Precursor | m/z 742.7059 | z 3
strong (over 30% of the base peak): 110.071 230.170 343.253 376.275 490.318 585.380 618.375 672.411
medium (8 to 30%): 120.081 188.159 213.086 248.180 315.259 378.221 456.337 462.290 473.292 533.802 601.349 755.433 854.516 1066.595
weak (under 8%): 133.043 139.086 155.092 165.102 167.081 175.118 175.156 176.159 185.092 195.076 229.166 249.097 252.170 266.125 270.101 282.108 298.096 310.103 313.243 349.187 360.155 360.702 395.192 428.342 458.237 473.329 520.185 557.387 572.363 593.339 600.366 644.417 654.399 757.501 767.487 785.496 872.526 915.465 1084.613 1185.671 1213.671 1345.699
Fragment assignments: [(376.275, "y1"), (490.318, "y2"), (618.375, "y3"), (755.433, "y4"), (378.221, "y4++"), (915.465, "y5"), (458.237, "y5++"), (343.253, "b1"), (456.337, "b2"), (585.380, "b3"), (672.411, "b4"), (785.496, "b5"), (473.292, "y2-NH3"), (600.366, "y3-H2O"), (601.349, "y3-NH3"), (654.399, "b4-H2O"), (767.487, "b5-H2O"), (854.516, "b6-H3PO4"), (1066.595, "b8-H3PO4"), (1213.671, "b9-H3PO4"), (315.259, "a1"), (428.342, "a2"), (557.387, "a3"), (644.417, "a4"), (757.501, "a5"), (185.092, "int. PD-CO"), (213.086, "int. PD"), (266.125, "int. HQ"), (270.101, "int. C[Carbamidomethyl]H-CO"), (298.096, "int. C[Carbamidomethyl]H"), (360.155, "int. PDF"), (520.185, "int. PDFC[Carbamidomethyl]"), (110.071, "immonium H"), (120.081, "immonium F"), (133.043, "immonium C(cam)"), (230.170, "intact tag")]
Hits:
- [TMT6plex]-LIESLS[Phospho]PDFC[Carbamidomethyl]HQNK[TMT6plex], 99%
Modifications: a TMT 6/10/11-plex tag on the N-terminus, phosphorylation on S6, carbamidomethylation on C10 and a TMT 6/10/11-plex tag on K14 | Calculated mass: 2225.0958 Da | Mass error: +0.1 ppm | Matched intensity: 79% | Bond coverage: 10 of 13 | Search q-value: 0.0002 | Source protein: WD repeat and coiled-coil-containing protein (WDCP, Q9H6R7) | Residues the ladder does not order: S6-F9

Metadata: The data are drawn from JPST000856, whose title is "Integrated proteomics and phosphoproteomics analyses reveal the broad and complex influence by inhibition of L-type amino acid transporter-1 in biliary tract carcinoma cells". The sample derives from Homo sapiens. Recorded for this sample: strain: KKU-213; material: biliary tract cancer cells; extract: IMAC phosphopeptide enrichment. The digest was prepared with trypsin. MS instrument: Q Exactive.